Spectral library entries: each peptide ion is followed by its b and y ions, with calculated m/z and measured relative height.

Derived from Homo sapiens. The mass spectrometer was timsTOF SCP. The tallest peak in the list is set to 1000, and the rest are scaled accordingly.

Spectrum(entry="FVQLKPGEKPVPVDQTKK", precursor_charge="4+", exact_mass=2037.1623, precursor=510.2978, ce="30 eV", mz=[247.144, 375.203, 376.255, 408.235, 488.287, 504.314, 506.295, 570.343, 616.382, 619.341, 711.901, 718.409, 815.462, 882.488, 914.531, 1011.583, 1139.678], height=[583, 301, 307, 534, 1000, 356, 570, 546, 319, 184, 711, 601, 570, 466, 227, 534, 356], ion=["b2", "b3", "y3", "y7^2", "b4", "y4", "y9^2", "y10^2", "b5", "y5", "y13^2", "y6", "y7", "b16^2", "y8", "y9", "y10"])

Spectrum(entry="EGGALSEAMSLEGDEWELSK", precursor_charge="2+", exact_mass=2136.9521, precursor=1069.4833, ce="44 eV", mz=[315.130, 347.229, 428.214, 476.271, 515.246, 644.289, 662.351, 715.326, 791.393, 846.366, 906.420, 933.398, 963.442, 1046.482, 1092.484, 1175.525, 1205.568, 1292.600], height=[933, 852, 704, 652, 837, 1000, 400, 652, 519, 600, 400, 533, 593, 348, 267, 81, 422, 341], ion=["b4", "y3", "b5", "y4", "b6", "b7", "y5", "b8", "y6", "b9", "y7", "b10", "y8", "b11", "y9", "b12", "y10", "y11"])

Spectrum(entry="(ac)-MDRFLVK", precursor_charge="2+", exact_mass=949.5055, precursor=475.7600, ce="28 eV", mz=[289.085, 445.186, 592.255, 705.339, 777.462, 804.407], height=[1000, 394, 937, 317, 430, 662], ion=["b2", "b3", "b4", "b5", "y6", "b6"])

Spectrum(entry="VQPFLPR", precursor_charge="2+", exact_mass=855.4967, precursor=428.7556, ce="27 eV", mz=[228.134, 272.172, 385.256, 532.324, 629.377, 757.436], height=[311, 192, 196, 189, 1000, 101], ion=["b2", "y2", "y3", "y4", "y5", "y6"])

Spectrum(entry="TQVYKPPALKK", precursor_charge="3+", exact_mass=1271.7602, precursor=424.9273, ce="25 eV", mz=[230.114, 327.221, 359.200, 459.329, 472.800, 492.245, 522.334, 556.382, 653.434, 781.529, 1043.661], height=[761, 627, 836, 75, 754, 425, 1000, 373, 880, 284, 798], ion=["b2", "y6^2", "b6^2", "y4", "y8^2", "b4", "y9^2", "y5", "y6", "y7", "y9"])

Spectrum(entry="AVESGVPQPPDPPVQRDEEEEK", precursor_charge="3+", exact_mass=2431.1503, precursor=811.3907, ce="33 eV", mz=[444.209, 543.277, 678.326, 832.892, 945.447, 949.966, 994.982, 1067.008, 1131.530], height=[357, 1000, 685, 774, 500, 54, 565, 500, 637], ion=["b5", "b6", "y11^2", "y14^2", "y16^2", "b18^2", "y17^2", "y19^2", "y20^2"])

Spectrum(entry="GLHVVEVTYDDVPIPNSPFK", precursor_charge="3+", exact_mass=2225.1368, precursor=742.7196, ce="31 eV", mz=[308.172, 345.184, 391.234, 407.240, 418.237, 450.253, 478.266, 499.769, 499.787, 506.309, 557.282, 614.796, 614.814, 635.351, 664.330, 689.362, 712.856, 734.420, 769.398, 802.446, 835.467, 899.499, 998.531, 998.567, 1113.557, 1113.594, 1228.584, 1228.621, 1327.653], height=[227, 284, 372, 257, 267, 733, 406, 230, 296, 376, 284, 638, 276, 220, 210, 641, 291, 301, 183, 130, 318, 1000, 156, 156, 156, 117, 210, 51, 59], ion=["b3", "y6^2", "y3", "b4", "b8^2", "y8^2", "y4", "b9^2", "y9^2", "b5", "b10^2", "b11^2", "y11^2", "b6", "b12^2", "y6", "b13^2", "b7", "b14^2", "y7", "b8", "y8", "b9", "y9", "b10", "y10", "b11", "y11", "b12"])

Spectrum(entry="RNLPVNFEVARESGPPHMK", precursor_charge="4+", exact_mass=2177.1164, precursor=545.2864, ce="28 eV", mz=[241.148, 271.151, 347.703, 384.235, 512.265, 555.280, 580.357, 604.814, 609.318, 669.335, 694.399, 742.869, 799.891, 841.468, 849.425, 970.510, 1697.843], height=[296, 237, 351, 1000, 289, 271, 797, 337, 296, 333, 629, 375, 625, 251, 271, 165, 31], ion=["b4^2", "b2", "b6^2", "b3", "y4", "y10^2", "b5", "y11^2", "y5", "y12^2", "b6", "y13^2", "y14^2", "b7", "y15^2", "b8", "y15"])

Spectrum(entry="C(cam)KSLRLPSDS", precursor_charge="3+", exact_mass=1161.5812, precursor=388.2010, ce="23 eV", mz=[337.677, 376.165, 394.219, 405.162, 529.277, 674.347, 787.431], height=[1000, 365, 410, 422, 197, 462, 237], ion=["y6^2", "b3", "y7^2", "y4", "b9^2", "y6", "y7"])

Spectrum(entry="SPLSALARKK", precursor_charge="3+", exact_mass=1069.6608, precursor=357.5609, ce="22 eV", mz=[343.737, 387.253, 443.795, 492.322, 502.346, 615.430, 773.499], height=[1000, 455, 500, 987, 480, 143, 513], ion=["y6^2", "y7^2", "y8^2", "y9^2", "y4", "y5", "y7"])

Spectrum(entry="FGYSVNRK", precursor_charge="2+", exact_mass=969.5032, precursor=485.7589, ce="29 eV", mz=[417.257, 516.325, 554.261, 603.357, 766.421, 823.442], height=[283, 646, 109, 821, 816, 1000], ion=["y3", "y4", "b5", "y5", "y6", "y7"])

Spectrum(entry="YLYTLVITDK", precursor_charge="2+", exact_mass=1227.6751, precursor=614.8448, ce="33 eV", mz=[262.140, 277.155, 363.187, 440.218, 476.271, 541.266, 575.340, 654.350, 688.424, 753.418, 789.472, 952.535, 1065.619, 1082.577], height=[306, 580, 848, 360, 1000, 119, 624, 151, 816, 132, 442, 927, 151, 138], ion=["y2", "b2", "y3", "b3", "y4", "b4", "y5", "b5", "y6", "b6", "y7", "y8", "y9", "b9"])

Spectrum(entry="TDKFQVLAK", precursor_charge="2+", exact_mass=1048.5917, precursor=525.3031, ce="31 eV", mz=[331.234, 345.177, 430.302, 558.361, 620.304, 705.429, 719.372, 833.524], height=[454, 513, 645, 835, 316, 1000, 487, 224], ion=["y3", "b3", "y4", "y5", "b5", "y6", "b6", "y7"])